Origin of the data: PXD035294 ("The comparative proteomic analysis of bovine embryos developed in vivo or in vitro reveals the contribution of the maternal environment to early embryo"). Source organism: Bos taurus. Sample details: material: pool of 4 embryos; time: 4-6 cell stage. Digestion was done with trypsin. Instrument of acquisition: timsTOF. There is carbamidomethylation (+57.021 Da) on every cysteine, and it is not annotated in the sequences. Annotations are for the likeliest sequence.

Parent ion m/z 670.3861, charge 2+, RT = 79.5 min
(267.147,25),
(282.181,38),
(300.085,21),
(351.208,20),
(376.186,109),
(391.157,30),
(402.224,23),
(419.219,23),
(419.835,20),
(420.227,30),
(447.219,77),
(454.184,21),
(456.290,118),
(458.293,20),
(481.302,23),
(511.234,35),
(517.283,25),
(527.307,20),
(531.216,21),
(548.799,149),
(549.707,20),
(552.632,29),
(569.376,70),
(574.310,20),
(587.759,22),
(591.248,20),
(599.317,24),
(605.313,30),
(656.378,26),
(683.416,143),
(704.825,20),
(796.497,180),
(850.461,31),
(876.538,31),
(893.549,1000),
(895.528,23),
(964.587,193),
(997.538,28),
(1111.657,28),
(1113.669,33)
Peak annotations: 456.290 is y4; 569.376 is y5; 683.416 is y6; 796.497 is y7; 893.549 is y8; 964.587 is y9; 1111.657 is y10; 376.186 is b3; 447.219 is b4; 282.181 is internal APL
First choice: VEFAPLNIPLAR, confident
Molecular formula: C63H102N16O16 | Calculated monoisotopic mass: 1338.7660 Da | Error: -6.2 ppm | Intensity explained: 69% | From protein: 2-acylglycerol O-acyltransferase 1 (MOGAT1, Q70VZ7) | Neutral mass: 1338.758 Da